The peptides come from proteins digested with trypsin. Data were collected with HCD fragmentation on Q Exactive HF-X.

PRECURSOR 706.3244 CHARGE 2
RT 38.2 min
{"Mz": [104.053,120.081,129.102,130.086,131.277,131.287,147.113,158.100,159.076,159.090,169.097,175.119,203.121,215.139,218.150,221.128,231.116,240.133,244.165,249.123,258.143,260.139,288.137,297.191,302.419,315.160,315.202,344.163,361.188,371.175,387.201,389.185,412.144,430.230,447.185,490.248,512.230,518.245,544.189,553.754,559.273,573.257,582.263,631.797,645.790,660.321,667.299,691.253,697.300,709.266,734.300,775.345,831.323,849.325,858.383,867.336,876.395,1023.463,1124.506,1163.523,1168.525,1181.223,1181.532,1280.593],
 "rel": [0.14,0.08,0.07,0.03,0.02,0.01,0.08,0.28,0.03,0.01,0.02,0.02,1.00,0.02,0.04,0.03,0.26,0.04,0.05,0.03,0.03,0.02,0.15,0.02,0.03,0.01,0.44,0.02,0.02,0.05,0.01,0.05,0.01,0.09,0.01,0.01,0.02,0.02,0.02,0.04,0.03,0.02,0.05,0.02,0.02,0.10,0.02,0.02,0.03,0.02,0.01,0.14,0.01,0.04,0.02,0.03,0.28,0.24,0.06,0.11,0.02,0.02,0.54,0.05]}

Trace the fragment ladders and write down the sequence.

From precursor m/z 706.3244 and charge 2+, the neutral mass comes to 1410.634 Da.

y ions in order from the C-terminus, measured from water plus a proton (19.018):
y1 147.113: +128.095 = K
y2 218.150: +71.037 = A
y3 315.202: +97.052 = P
y4 430.230: +115.028 = D
y5 559.273: +129.043 = E
y6 660.321: +101.048 = T
y7 775.345: +115.024 = D
y8 876.395: +101.050 = T
y9 1023.463: +147.068 = F
y10 1124.506: +101.043 = T
y11 1181.532: +57.026 = G
y12 1280.593: +99.061 = V
Step from the last y ion to MH+: 131.05 = M

Reading the b ions from the N-terminus, with a proton (1.007) as the start:
b2 231.116: +230.109 = possibly E + T, or M + V
b3 288.137: +57.021 = G
b4 389.185: +101.048 = T

The matched peptide is MVGTFTDTEDPAK, calculated mass 1410.634 Da.

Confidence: 99%
Marked peaks: 104.05 imm. M, 120.08 imm. F, 129.10 y1-H2O, 130.09 y1-NH3, 147.11 y1, 159.08 internal-GT, 169.10 internal-PA, 203.12 a2, 218.15 y2, 221.13 internal-TF-CO, 231.12 b2, 240.13 internal-VGT-H2O, 249.12 internal-TF, 258.14 internal-VGT, 288.14 b3, 297.19 y3-H2O, 315.20 y3, 361.19 a4, 371.18 b4-H2O, 389.19 b4, 430.23 y4, 512.23 y9 2+, 518.25 b5-H2O, 553.75 y10-H2O 2+, 559.27 y5, 582.26 y11-H2O 2+, 631.80 y12-H2O 2+, 660.32 y6, 775.35 y7, 858.38 y8-H2O, 876.40 y8, 1023.46 y9, 1124.51 y10, 1163.52 y11-H2O, 1181.53 y11, 1280.59 y12